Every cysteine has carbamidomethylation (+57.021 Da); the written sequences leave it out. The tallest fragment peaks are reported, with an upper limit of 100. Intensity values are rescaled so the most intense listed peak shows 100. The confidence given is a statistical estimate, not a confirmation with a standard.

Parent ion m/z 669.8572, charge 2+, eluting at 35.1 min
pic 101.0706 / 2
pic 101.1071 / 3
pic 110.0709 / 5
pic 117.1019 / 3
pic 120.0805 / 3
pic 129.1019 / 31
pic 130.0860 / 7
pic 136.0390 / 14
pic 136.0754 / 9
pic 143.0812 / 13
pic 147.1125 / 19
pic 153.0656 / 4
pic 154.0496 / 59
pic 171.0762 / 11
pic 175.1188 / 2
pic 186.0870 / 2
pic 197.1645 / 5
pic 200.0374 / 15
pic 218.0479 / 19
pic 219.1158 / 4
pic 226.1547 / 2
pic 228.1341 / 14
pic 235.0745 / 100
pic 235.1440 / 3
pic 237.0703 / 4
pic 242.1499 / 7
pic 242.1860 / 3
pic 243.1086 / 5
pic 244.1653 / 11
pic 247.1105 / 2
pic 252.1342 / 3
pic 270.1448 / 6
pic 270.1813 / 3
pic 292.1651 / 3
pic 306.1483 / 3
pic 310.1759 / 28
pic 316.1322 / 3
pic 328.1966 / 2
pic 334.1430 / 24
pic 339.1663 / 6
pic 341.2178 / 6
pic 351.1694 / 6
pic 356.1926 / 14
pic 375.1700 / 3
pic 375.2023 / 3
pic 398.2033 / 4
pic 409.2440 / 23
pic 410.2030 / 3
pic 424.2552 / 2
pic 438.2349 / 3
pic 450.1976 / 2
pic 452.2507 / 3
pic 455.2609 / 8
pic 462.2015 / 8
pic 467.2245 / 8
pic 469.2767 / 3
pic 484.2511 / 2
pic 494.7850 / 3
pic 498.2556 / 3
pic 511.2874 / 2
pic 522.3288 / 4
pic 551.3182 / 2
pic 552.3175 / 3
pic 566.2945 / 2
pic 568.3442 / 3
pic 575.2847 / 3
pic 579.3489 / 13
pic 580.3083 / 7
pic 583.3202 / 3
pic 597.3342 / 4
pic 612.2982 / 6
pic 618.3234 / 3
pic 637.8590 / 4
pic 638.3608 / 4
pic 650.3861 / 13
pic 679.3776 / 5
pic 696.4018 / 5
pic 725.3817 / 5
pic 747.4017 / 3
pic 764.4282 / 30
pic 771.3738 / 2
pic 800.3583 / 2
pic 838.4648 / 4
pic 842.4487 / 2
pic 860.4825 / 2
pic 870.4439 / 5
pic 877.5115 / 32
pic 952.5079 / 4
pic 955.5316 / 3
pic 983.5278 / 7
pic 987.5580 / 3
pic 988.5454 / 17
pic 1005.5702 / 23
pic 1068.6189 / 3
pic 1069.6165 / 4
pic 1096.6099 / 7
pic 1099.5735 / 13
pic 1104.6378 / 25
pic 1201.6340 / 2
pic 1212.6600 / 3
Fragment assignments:
- 147.11: y1 +K
- 310.18: y2 +Y
- 409.24: y3 +V
- 522.33: y4 +I
- 579.35: y5 +G
- 650.39: y6 +A
- 764.43: y7 +N
- 877.51: y8 +L
- 1005.57: y9 +Q
- 1104.64: y10 +V
- 235.07: b2 +SM(ox)
- 334.14: b3 +V
- 462.20: b4 +Q
- 575.28: b5 +L
- 129.10: y1-H2O
- 130.09: y1-NH3
- 292.17: y2-H2O
- 747.40: y7-NH3
- 860.48: y8-NH3
- 988.55: y9-NH3
- 171.08: b2-CH4SO
- 270.14: b3-CH4SO
- 316.13: b3-H2O
- 398.20: b4-CH4SO
- 511.29: b5-CH4SO
- 800.36: b8-NH3
- 306.15: a3
- 637.86: prec-CH4SO²⁺
- 186.09: int(NA)
- 219.12: int(M(ox)V-CO)
- 228.13: int(VQ)
- 242.15: int(QL)
- 243.11: int(NAG)
- 247.11: int(M(ox)V)
- 270.18: int(GIV)
- 341.22: int(VQL)
- 356.19: int(QLN)
- 375.17: int(M(ox)VQ)
- 455.26: int(VQLN)
- 101.07: Q immonium
- 101.11: K immonium
- 136.08: Y immonium
- 638.36: prec-CH4SO²⁺ M+1
Candidate: SM(ox)VQLNAGIVYK (confident)
Modifications: oxidation on M2 | Calculated monoisotopic mass: 1337.7013 Da | Precursor mass error: -1.1 ppm | Explained intensity: 62% | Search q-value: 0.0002 | Neutral mass: 1337.700 Da | Order not fixed by the main ion series: S1-M2

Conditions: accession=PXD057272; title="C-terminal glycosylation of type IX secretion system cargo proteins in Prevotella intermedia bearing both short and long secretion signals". organism=Prevotella intermedia ATCC 25611 = DSM 20706. The study characterises C-terminal glycosylation and signal cleavage of type IX secretion system cargo proteins in Prevotella intermedia, which carry short or long C-terminal signal domains. Membrane and outer membrane vesicle fractions were partially deglycosylated, separated by SDS-PAGE into gel segments and analysed by LC-MS/MS; culture fluid proteins below 10 kDa were analysed to locate cleavage sites. Experimental condition: strain: ATCC 25611; medium: brain-heart infusion and tryptic soy broth with hemin, vitamin K and cysteine; time: 24 h growth. Cleaved with trypsin. Which instrument? Orbitrap Fusion Lumos.